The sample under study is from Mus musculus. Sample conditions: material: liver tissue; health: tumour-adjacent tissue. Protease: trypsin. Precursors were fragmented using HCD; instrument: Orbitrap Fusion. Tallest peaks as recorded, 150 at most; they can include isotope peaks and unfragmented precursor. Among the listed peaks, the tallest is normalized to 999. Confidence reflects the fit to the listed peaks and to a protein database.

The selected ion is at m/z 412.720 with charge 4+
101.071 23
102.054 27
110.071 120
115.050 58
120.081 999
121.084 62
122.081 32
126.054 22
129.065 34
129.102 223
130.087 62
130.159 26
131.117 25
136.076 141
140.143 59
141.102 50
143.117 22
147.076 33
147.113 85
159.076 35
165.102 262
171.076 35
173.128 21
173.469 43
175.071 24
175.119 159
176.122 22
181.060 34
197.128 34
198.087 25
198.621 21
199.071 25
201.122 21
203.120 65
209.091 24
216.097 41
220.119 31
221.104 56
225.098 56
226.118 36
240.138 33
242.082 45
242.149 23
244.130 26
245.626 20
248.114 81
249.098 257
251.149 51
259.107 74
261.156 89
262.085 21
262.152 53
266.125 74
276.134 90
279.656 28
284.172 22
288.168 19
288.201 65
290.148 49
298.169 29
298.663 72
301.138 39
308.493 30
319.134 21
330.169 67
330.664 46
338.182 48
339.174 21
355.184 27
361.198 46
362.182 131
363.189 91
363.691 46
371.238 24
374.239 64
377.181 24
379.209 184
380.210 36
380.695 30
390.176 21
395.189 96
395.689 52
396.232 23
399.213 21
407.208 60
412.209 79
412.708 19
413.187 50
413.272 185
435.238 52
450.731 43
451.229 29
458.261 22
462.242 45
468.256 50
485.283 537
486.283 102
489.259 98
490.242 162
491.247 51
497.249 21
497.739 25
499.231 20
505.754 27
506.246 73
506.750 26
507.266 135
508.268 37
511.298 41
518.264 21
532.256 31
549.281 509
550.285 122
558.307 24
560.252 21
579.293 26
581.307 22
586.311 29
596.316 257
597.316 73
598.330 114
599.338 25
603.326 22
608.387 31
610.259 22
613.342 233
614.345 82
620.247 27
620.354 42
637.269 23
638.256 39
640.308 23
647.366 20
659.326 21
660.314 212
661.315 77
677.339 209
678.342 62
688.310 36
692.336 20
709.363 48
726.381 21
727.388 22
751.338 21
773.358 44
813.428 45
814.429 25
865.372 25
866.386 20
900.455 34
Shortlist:
#1 QHLQIQSSQSHLNK 99%
Elemental formula: C69H114N24O23 | Theoretical neutral mass: 1646.8489 Da | Backbone bonds with an ion: 12 of 13 | Protein: Glycine N-acyltransferase (Glyat, Q91XE0) | Protein positions: 100-113 | Protein's organism: Mus musculus | Measured neutral mass: 1646.851 Da | Order not fixed by the main ion series: Q1-H2
Peak labels: 101.071 a1, 110.071 Imm-H, 129.102 y1-H2O, 130.087 y1-NH3, 147.113 y1, 244.130 y2-NH3, 245.626 b4-NH3^2+, 248.114 b2-H2O, 249.098 b2-NH3, 261.156 y2, 266.125 b2, 338.182 internal SHL, 355.184 y6-NH3^2+, 361.198 b3-H2O, 362.182 b3-NH3, 374.239 y3, 379.209 b3, 380.210 b3 isotope, 450.731 y8^2+, 451.229 y8^2+ isotope, 489.259 b4-H2O, 490.242 b4-NH3, 491.247 b4-NH3 isotope, 505.754 y9-H2O^2+, 506.246 y9-NH3^2+, 506.750 y9-NH3^2+ isotope, 507.266 b4, 508.268 b4 isotope, 511.298 y4, 581.307 y5-NH3, 598.330 y5, 599.338 y5 isotope, 603.326 b5-NH3, 620.354 b5, 709.363 y6-NH3, 726.381 y6, 813.428 y7, 814.429 y7 isotope, 900.455 y8